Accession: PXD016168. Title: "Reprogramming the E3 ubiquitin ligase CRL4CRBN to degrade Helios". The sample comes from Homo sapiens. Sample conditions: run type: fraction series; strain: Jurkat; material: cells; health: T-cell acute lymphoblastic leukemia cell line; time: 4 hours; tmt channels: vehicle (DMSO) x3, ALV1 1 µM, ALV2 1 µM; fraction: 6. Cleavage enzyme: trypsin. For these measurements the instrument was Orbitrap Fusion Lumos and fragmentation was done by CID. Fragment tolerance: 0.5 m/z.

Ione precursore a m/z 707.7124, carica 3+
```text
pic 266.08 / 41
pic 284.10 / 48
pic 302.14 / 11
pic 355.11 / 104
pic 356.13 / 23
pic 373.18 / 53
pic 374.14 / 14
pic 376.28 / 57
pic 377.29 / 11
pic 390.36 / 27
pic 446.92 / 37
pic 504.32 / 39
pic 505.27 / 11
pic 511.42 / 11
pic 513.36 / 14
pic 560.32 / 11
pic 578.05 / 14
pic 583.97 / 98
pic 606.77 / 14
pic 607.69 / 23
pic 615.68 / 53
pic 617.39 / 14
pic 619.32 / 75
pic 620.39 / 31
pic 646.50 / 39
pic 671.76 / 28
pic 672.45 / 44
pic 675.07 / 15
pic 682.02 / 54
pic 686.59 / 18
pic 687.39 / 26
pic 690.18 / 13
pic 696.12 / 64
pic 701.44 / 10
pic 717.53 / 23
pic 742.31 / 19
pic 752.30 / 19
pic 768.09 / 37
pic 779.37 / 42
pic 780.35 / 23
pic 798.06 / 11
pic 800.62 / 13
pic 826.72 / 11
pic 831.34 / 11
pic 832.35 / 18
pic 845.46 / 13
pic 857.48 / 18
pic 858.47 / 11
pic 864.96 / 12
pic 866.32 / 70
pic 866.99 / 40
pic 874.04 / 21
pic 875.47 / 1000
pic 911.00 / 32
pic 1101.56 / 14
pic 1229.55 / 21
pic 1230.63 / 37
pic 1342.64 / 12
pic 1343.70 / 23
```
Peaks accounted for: 284.10 b3-H2O | 355.11 b4-H2O | 356.13 b4-H2O M+1 | 373.18 b4 | 374.14 b4 M+1 | 376.28 y1 | 377.29 y1 M+1 | 390.36 y4^2 | 446.92 y5^2 | 504.32 y2 | 505.27 y2 M+1 | 583.97 y13^3 | 619.32 y3 | 620.39 y3 M+1 | 671.76 b13^2 | 779.37 y4 | 780.35 y4 M+1 | 875.47 y13^2 | 1229.55 b12 | 1230.63 y8-NH3
Best candidate: [Acetyl]-GTTAPGPIHLLELC[Carbamidomethyl]DQK[TMT6plex]
Assignment confidence: 99%
Next best: -
Modifications: acetylation on the N-terminus, carbamidomethylation on C14 and a TMT 6/10/11-plex tag on K17 | Chemical formula: C90[13C]4H154N23[15N]O29S | Precursor error: +0.7 ppm | Share of listed intensity explained: 66% | Cleavages seen: 6 of 16 | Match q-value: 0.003 | Protein: Inner centromere protein (INCENP, Q9NQS7) | Organism: Homo sapiens | Residues the ladder does not order: G1-A4, P5-E12